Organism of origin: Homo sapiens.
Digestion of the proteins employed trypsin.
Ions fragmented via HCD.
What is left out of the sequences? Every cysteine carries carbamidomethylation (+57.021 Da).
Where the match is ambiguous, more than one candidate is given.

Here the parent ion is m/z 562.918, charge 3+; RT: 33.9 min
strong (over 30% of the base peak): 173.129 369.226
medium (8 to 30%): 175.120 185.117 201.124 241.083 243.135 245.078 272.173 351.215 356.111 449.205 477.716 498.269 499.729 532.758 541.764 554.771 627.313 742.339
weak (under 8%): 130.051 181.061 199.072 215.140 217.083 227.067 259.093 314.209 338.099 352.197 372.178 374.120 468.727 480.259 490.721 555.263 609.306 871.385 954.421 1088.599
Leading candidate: SILEEDEEDEEPPR
Reliability: very high
PTMs: none
Monoisotopic mass: 1685.7268 Da
Bonds covered: 9 of 13
Taxon: Homo sapiens
Stretches of unproven order: S1-I2, E4-E7
Peak annotations: {"369.226": "y3", "173.129": "a2", "175.120": "y1", "498.269": "y4", "201.124": "b2", "272.173": "y2", "245.078": "int ED", "742.339": "y6", "241.083": "int EE-H2O", "627.313": "y5", "356.111": "int EED-H2O", "243.135": "int LE", "351.215": "y3-H2O", "185.117": "y3(2+)", "227.067": "int ED-H2O", "217.083": "int ED-CO", "259.093": "int EE", "215.140": "int LE-CO", "374.120": "int EED", "480.259": "y4-H2O", "609.306": "y5-H2O", "314.209": "b3", "352.197": "y3-NH3", "372.178": "int LEE", "871.385": "y7"}